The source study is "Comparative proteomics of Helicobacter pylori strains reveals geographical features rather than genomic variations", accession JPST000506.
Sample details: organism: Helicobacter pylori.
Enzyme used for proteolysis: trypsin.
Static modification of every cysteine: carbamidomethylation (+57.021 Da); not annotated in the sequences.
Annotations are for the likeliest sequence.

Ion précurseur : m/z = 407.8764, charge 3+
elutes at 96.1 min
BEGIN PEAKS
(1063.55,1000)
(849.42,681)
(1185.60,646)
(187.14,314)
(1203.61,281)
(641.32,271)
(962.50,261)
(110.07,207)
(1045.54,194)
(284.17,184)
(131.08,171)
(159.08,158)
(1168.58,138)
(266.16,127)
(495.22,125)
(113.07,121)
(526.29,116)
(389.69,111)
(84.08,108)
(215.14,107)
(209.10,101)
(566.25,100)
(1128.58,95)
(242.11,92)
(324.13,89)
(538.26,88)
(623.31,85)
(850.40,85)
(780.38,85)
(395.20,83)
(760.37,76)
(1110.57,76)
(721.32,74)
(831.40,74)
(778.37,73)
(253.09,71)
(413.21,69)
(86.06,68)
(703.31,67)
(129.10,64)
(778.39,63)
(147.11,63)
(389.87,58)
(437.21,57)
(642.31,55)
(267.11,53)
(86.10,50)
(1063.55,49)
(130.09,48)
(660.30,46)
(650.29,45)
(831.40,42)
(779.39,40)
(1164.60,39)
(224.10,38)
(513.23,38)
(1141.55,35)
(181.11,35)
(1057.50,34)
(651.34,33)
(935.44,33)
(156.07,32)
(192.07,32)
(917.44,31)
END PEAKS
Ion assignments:
147.11: y1+
284.17: y2+
413.21: y3+
526.29: y4+
641.32: y5+
389.69: y6++
849.42: y7+
962.50: y8+
1063.55: y9+
1164.60: y10+
159.08: b2+
538.26: b10++
129.10: y1-H2O+
130.09: y1-NH3+
395.20: y3-H2O+
623.31: y5-H2O+
760.37: y6-H2O+
831.40: y7-H2O+
1045.54: y9-H2O+
242.11: b3-H2O+
1057.50: b10-H2O+
131.08: a2+
181.11: internal AH-CO
187.14: internal TI-CO
209.10: internal AH
215.14: internal TI
253.09: internal HD
267.11: internal EH
324.13: internal AHD
437.21: internal IAHD
495.22: internal HDIE
110.07: imm(H)
ID: GTTIAHDIEHK
Estimated probability: 0.99
PTMs: none
Formula: C52H84N16O18
Calculated mass: 1220.6149 Da
Cleavages seen: 10 of 10
Protein: Small ribosomal subunit protein uS5 (rpsE, P66572)
Position in protein: 76-86
Protein's organism: Helicobacter pylori
Neutral mass: 1220.607 Da